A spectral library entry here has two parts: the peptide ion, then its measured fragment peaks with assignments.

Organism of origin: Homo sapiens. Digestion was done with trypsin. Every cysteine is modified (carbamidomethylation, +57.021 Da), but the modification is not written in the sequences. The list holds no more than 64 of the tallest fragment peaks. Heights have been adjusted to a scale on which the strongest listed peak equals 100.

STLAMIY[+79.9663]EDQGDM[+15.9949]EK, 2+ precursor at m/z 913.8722
302.165 27 b3
303.212 16
316.166 17 int. LAM
373.207 26 b4
483.134 25
483.191 25
501.178 28
504.249 59 b5
570.150 19
581.311 17
589.337 17 a6
595.238 47 y5
597.249 25
607.260 19
609.323 18
617.330 46 b6
621.188 16
628.370 21
659.213 18
665.166 30
683.668 31
687.647 24
695.654 32
696.373 28
700.101 23
703.368 25
716.379 16
716.873 26
725.285 24
728.253 17
763.281 25 y12²⁺
764.869 24
774.821 28
787.363 32
798.796 20
806.906 33
820.382 24
820.840 19
821.366 20
821.907 24
823.798 22
838.331 18 y7
838.369 20
839.329 26
860.357 20 b7
865.375 30
865.390 76
870.893 29
873.348 28
882.845 31
904.773 19
904.865 45 p-H2O²⁺
905.354 100 p-NH3²⁺
905.382 18
905.442 30
951.525 18
969.406 28
1096.310 20
1106.425 17
1210.405 64 y9
1210.457 18
1222.527 19
1271.517 25 b11-H2O
1454.507 25 y11
ID confidence: confident, 99%